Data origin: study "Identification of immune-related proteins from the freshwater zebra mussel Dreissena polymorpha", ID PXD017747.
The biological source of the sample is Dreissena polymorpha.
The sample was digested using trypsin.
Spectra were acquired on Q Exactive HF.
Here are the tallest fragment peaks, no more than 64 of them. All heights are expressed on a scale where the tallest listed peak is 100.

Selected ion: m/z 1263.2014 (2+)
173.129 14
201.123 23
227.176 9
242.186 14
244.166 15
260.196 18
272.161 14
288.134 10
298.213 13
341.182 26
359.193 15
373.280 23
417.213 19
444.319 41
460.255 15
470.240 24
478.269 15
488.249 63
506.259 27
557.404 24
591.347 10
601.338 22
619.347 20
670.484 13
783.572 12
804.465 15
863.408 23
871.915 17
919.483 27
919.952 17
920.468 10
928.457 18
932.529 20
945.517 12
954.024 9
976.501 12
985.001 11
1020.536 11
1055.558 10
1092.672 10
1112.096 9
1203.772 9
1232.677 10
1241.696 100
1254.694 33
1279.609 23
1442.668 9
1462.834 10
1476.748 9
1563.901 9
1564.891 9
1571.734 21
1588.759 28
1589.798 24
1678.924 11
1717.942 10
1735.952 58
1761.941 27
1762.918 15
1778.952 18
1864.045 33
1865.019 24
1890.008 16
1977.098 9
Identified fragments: a2 (173.129), b2 (201.123), internal-LL (227.176), y2-18 (242.186), a3 (244.166), y2 (260.196), b3 (272.161), internal-LLA (298.213), b4-18 (341.182), b4 (359.193), y3 (373.280), y4 (444.319), a5 (478.269), b5-18 (488.249), b5 (506.259), y5 (557.404), a6 (591.347), b6-18 (601.338), b6 (619.347), y6 (670.484), y7 (783.572), b8 (804.465), b16-17^2 (863.408), b16^2 (871.915), b9 (919.483), b17-17^2 (919.952), b17^2 (928.457), y17-17^2 (945.517), y17^2 (954.024), b18^2 (985.001), b10 (1020.536), p-17^2 (1254.694), b13 (1279.609), b14 (1442.668), b15 (1571.734), y16-17 (1761.941), y16 (1778.952), y17-17 (1890.008)
Best candidate: SLASFIKGDTSGDYEK(+43.01)LLLALIK (70%) or SLASFIK(+43.01)GDTSGDYEKLLLALIK (20%)
Too few site-determining ions to place the modification firmly.
Protein match: Annexin (DPMN_098065, A0A9D4R6A9)